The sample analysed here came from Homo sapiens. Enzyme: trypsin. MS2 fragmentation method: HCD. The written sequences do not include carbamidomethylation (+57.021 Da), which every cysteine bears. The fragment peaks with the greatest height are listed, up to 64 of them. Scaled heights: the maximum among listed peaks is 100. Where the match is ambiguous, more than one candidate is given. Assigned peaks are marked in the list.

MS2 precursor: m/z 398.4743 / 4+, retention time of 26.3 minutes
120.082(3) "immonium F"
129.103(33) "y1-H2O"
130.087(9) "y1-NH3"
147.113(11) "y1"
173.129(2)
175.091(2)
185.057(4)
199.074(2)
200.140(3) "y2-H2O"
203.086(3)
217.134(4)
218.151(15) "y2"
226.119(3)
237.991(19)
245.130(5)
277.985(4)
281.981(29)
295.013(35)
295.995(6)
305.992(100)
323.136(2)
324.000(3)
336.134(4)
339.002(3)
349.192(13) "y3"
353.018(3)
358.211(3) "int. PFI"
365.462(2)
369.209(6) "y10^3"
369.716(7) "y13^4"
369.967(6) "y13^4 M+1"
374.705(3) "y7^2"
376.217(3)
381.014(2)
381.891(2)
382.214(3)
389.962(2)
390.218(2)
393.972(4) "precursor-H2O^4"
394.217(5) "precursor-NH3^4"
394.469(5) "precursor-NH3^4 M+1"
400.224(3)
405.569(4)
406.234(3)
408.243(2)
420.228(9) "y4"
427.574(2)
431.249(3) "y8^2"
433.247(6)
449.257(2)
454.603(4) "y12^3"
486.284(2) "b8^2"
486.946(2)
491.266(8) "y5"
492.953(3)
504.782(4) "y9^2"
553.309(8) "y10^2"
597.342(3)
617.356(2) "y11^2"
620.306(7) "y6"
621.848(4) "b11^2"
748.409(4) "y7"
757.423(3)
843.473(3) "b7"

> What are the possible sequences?
* DNKKPFIKEAAMAK (99%)